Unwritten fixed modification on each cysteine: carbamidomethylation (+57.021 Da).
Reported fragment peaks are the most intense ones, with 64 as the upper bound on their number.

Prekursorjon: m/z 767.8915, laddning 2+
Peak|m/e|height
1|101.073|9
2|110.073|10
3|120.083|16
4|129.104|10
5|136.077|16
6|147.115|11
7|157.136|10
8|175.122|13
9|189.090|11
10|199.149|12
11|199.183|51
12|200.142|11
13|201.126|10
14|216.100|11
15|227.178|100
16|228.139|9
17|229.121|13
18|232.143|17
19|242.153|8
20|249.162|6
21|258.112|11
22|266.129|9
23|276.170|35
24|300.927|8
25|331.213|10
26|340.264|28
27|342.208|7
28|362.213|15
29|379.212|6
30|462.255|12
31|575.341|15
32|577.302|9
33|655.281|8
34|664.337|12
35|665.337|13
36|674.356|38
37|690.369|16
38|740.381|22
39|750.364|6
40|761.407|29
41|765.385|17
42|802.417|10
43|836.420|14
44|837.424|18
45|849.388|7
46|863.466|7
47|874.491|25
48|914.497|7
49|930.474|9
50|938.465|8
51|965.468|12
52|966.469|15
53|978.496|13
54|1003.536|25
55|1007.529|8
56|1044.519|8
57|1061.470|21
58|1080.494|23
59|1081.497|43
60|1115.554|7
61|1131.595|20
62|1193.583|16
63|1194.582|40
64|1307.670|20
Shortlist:
1. STSQQELADLMVGR, 99%
Theoretical neutral mass: 1533.7457 Da; Explained intensity: 21%; Backbone bonds with an ion: 11 of 13; Protein: ABC transporter ATP-binding protein (RAK27_09340, A0AAW9K6I4); Location: 229-242; Precursor neutral mass: 1533.768 Da
Peak identities:
m/z 175.122: y1
m/z 232.143: y2
m/z 331.213: y3
m/z 462.255: y4
m/z 575.341: y5
m/z 690.369: y6
m/z 761.407: y7
m/z 874.491: y8
m/z 1003.536: y9
m/z 1131.595: y10
m/z 189.090: b2
m/z 665.337: y12-NH3++
m/z 258.112: b3-H2O
m/z 101.073: imm(Q)
Probably co-isolated: ILILDEATSSVDTR, 2+, precursor 766.93. Ions: b2 227.178, y2 276.170, b3 340.264, y5 577.302, y6 664.337, y7 765.385, y8 836.420, y9 965.468, y10 1080.494, y11 1193.583

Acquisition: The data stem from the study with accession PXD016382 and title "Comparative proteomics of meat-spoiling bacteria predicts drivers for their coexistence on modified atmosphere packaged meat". Experimental condition: material: bacterial cells; medium: meat simulation medium; time: exponential growth phase. Digested with trypsin. Instrument and fragmentation method: Q Exactive HF-X, HCD.